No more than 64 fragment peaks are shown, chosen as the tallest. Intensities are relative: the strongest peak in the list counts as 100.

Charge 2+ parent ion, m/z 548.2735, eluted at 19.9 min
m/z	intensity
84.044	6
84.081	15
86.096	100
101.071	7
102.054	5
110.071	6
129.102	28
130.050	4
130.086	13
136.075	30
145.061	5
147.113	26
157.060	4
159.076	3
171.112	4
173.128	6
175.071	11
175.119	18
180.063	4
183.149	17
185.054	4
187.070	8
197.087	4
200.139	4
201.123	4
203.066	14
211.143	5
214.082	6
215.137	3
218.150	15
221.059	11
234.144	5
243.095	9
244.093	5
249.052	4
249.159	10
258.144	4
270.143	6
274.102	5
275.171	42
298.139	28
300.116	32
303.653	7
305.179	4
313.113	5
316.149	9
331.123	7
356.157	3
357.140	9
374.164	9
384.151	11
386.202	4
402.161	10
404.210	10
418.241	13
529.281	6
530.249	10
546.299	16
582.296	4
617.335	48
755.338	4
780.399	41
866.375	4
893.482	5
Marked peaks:
| m/z | ion |
|---|---|
| 175.119 | y1 +R |
| 418.241 | y3 +GK(+58.01) |
| 546.299 | y4 +Q |
| 617.335 | y5 +A |
| 780.399 | y6 +Y |
| 893.482 | y7 +L |
| 203.066 | b2 +DS |
| 316.149 | b3 +L |
| 185.054 | b2-H2O |
| 298.139 | b3-H2O |
| 175.071 | a2 |
| 173.128 | internal-SL-CO |
| 201.123 | internal-SL |
| 84.044 | immonium Q-NH3 |
| 86.096 | immonium L/I |
| 101.071 | immonium Q |
| 136.075 | immonium Y |
Top candidate: DSLYAQGK(+58.01)R (favoured, 75%)
Precursor neutral mass: 1094.532 Da

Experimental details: Organisms in this study: Caenorhabditis elegans and Homo sapiens. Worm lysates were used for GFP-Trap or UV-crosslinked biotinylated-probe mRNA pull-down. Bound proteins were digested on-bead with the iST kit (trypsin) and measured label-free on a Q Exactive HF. For digestion, trypsin was used. Instrument: Q Exactive HF, HCD.